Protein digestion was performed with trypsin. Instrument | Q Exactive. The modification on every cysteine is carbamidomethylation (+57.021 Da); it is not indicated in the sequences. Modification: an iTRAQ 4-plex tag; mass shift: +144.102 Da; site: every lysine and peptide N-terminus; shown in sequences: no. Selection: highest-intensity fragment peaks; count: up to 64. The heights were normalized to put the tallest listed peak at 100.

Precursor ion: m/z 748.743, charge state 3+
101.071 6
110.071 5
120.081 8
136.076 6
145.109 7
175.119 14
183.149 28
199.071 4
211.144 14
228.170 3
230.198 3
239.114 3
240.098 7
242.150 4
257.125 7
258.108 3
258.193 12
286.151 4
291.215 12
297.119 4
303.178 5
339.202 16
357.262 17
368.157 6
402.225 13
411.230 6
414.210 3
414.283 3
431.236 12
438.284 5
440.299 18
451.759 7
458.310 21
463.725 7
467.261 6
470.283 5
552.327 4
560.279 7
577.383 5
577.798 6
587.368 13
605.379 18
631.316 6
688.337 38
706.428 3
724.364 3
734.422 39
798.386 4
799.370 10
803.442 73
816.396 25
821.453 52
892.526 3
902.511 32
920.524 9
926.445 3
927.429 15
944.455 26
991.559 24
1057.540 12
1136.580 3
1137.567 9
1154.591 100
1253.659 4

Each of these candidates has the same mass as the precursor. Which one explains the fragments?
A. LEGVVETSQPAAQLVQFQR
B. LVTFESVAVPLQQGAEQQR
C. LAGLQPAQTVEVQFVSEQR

LVTFESVAVPLQQGAEQQR, labeled B. The number of matched b and y ions is 3 for A, 20 for B and 3 for C.

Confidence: 0.99
Labelled peaks:
mz,ion
101.071,imm Q
120.081,imm F
145.109,cleaved tag
175.119,y1
183.149,int. PL-CO
211.144,int. PL
230.198,a1
240.098,int. EQ-H2O
242.150,int. LQ
257.125,int. QQ
258.108,int. EQ
258.193,b1
286.151,y2-NH3
303.178,y2
339.202,int. PLQ
357.262,b2
414.210,y3-NH3
431.236,y3
440.299,b3-H2O
458.310,b3
463.725,y8-H2O(2+)
467.261,int. PLQQ
560.279,y4
577.383,a4
577.798,y10(2+)
587.368,b4-H2O
605.379,b4
631.316,y5
688.337,y6
706.428,a5
734.422,b5
798.386,y7-H2O
799.370,y7-NH3
803.442,b6-H2O
816.396,y7
821.453,b6
892.526,a7
902.511,b7-H2O
920.524,b7
926.445,y8-H2O
927.429,y8-NH3
944.455,y8
991.559,b8
1057.540,y9
1136.580,y10-H2O
1137.567,y10-NH3
1154.591,y10
1253.659,y11